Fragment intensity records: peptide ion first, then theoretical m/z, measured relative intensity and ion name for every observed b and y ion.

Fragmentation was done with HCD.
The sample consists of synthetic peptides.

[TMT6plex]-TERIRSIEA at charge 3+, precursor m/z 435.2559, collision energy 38
<pre>
pico 219.098 intens. 11 y2
pico 308.684 intens. 100 b3²⁺
pico 331.218 intens. 47 b1
pico 365.226 intens. 21 b4²⁺
pico 422.754 intens. 100 y7²⁺
pico 443.277 intens. 32 b5²⁺
pico 460.260 intens. 74 b2
pico 486.793 intens. 79 b6²⁺
pico 543.335 intens. 11 b7²⁺
pico 575.315 intens. 79 y5
pico 607.856 intens. 11 b8²⁺
pico 688.399 intens. 32 y6
</pre>

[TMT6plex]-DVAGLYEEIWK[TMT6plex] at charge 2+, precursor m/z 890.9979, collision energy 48
<pre>
pico 345.197 intens. 100 b1
pico 376.276 intens. 24 y1
pico 444.266 intens. 32 b2
pico 515.303 intens. 26 b3
pico 562.355 intens. 14 y2
pico 572.324 intens. 47 b4
pico 675.439 intens. 3 y3
pico 685.408 intens. 20 b5
pico 848.472 intens. 8 b6
pico 977.514 intens. 6 b7
pico 1106.557 intens. 3 b8
</pre>

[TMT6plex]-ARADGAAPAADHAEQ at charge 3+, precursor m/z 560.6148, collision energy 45
<pre>
pico 147.076 intens. 18 y1
pico 229.158 intens. 15 b2²⁺
pico 264.676 intens. 3 b3²⁺
pico 276.119 intens. 1 y2
pico 301.207 intens. 4 b1
pico 322.190 intens. 100 b4²⁺
pico 350.701 intens. 9 b5²⁺
pico 386.219 intens. 16 b6²⁺
pico 421.738 intens. 44 b7²⁺
pico 457.308 intens. 2 b2
pico 470.264 intens. 29 b8²⁺
pico 484.215 intens. 3 y4
pico 505.783 intens. 44 b9²⁺
pico 528.346 intens. 1 b3
pico 541.301 intens. 13 b10²⁺
pico 598.815 intens. 52 b11²⁺
pico 643.372 intens. 10 b4
pico 700.394 intens. 2 b5
pico 771.431 intens. 7 b6
pico 842.468 intens. 15 b7
pico 1010.558 intens. 1 b9
pico 1196.622 intens. 2 b11
</pre>

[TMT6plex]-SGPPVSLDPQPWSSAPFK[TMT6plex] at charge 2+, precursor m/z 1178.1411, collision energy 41
<pre>
pico 317.202 intens. 30 b1
pico 374.224 intens. 48 b2
pico 376.276 intens. 46 y1
pico 471.276 intens. 24 b3
pico 523.344 intens. 12 y2
pico 568.329 intens. 2 b4
pico 620.397 intens. 100 y3
pico 667.398 intens. 31 b5
pico 691.434 intens. 19 y4
pico 754.430 intens. 32 b6
pico 778.466 intens. 12 y5
pico 865.498 intens. 15 y6
pico 867.514 intens. 12 b7
pico 982.541 intens. 61 b8
pico 1079.593 intens. 2 b9
pico 1148.630 intens. 17 y8
pico 1207.652 intens. 6 b10
pico 1373.741 intens. 5 y10
</pre>

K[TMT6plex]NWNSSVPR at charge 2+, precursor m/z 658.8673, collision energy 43
<pre>
pico 175.119 intens. 86 y1
pico 272.172 intens. 35 y2
pico 371.240 intens. 47 y3
pico 386.719 intens. 3 b4²⁺
pico 430.235 intens. 4 b5²⁺
pico 458.272 intens. 17 y4
pico 472.308 intens. 35 b2
pico 545.304 intens. 5 y5
pico 658.387 intens. 13 b3
pico 659.347 intens. 100 y6
pico 772.430 intens. 7 b4
pico 845.426 intens. 5 y7
pico 859.462 intens. 6 b5
pico 946.494 intens. 14 b6
pico 959.469 intens. 3 y8
pico 1045.563 intens. 2 b7
</pre>

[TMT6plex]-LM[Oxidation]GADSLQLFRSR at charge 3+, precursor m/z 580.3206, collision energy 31
<pre>
pico 175.119 intens. 9 y1
pico 262.151 intens. 4 y2
pico 283.164 intens. 1 y4²⁺
pico 339.706 intens. 3 y5²⁺
pico 343.254 intens. 6 b1
pico 403.735 intens. 3 y6²⁺
pico 418.252 intens. 1 y3
pico 460.277 intens. 3 y7²⁺
pico 490.290 intens. 3 b2
pico 503.793 intens. 100 y8²⁺
pico 547.311 intens. 4 b3
pico 561.307 intens. 4 y9²⁺
pico 565.320 intens. 6 y4
pico 596.825 intens. 2 y10²⁺
pico 618.348 intens. 4 b4
pico 625.336 intens. 7 y11²⁺
pico 678.405 intens. 5 y5
pico 698.854 intens. 4 y12²⁺
pico 733.375 intens. 27 b5
pico 739.405 intens. 4 b11²⁺
pico 782.921 intens. 5 b12²⁺
pico 806.463 intens. 5 y6
pico 820.407 intens. 15 b6
pico 933.491 intens. 6 b7
pico 1006.579 intens. 2 y8
pico 1061.550 intens. 4 b8
</pre>

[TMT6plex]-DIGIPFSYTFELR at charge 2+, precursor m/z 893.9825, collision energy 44
<pre>
pico 175.119 intens. 34 y1
pico 288.203 intens. 35 y2
pico 345.197 intens. 96 b1
pico 417.246 intens. 3 y3
pico 458.281 intens. 23 b2
pico 515.303 intens. 100 b3
pico 564.314 intens. 4 y4
pico 628.387 intens. 52 b4
pico 665.362 intens. 4 y5
pico 725.440 intens. 2 b5
pico 828.425 intens. 3 y6
pico 872.508 intens. 5 b6
pico 915.457 intens. 3 y7
pico 959.540 intens. 6 b7
pico 1062.526 intens. 2 y8
pico 1159.578 intens. 24 y9
pico 1329.684 intens. 7 y11
pico 1442.768 intens. 10 y12
</pre>

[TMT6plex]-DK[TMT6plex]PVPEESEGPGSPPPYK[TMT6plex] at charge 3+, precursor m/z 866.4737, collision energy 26
<pre>
pico 318.700 intens. 3 y3²⁺
pico 345.197 intens. 7 b1
pico 351.731 intens. 2 b2²⁺
pico 367.226 intens. 14 y4²⁺
pico 376.276 intens. 2 y1
pico 415.752 intens. 87 y5²⁺
pico 449.792 intens. 8 b4²⁺
pico 459.268 intens. 2 y6²⁺
pico 536.305 intens. 16 y8²⁺
pico 539.339 intens. 1 y2
pico 562.839 intens. 3 b6²⁺
pico 564.816 intens. 9 y9²⁺
pico 627.361 intens. 9 b7²⁺
pico 636.392 intens. 14 y3
pico 670.877 intens. 5 b8²⁺
pico 702.455 intens. 3 b2
pico 733.445 intens. 27 y4
pico 735.398 intens. 23 b9²⁺
pico 763.909 intens. 25 b10²⁺
pico 812.435 intens. 2 b11²⁺
pico 830.497 intens. 85 y5
pico 840.946 intens. 17 b12²⁺
pico 850.422 intens. 4 y14²⁺
pico 884.462 intens. 100 b13²⁺
pico 898.576 intens. 9 b4
pico 917.529 intens. 5 y6
pico 932.988 intens. 6 b14²⁺
pico 974.551 intens. 3 y7
pico 1071.604 intens. 6 y8
pico 1127.112 intens. 3 y17²⁺
pico 1128.625 intens. 6 y9
pico 1253.714 intens. 3 b7
pico 1469.789 intens. 3 b9
pico 1526.810 intens. 2 b10
pico 1767.917 intens. 4 b13
</pre>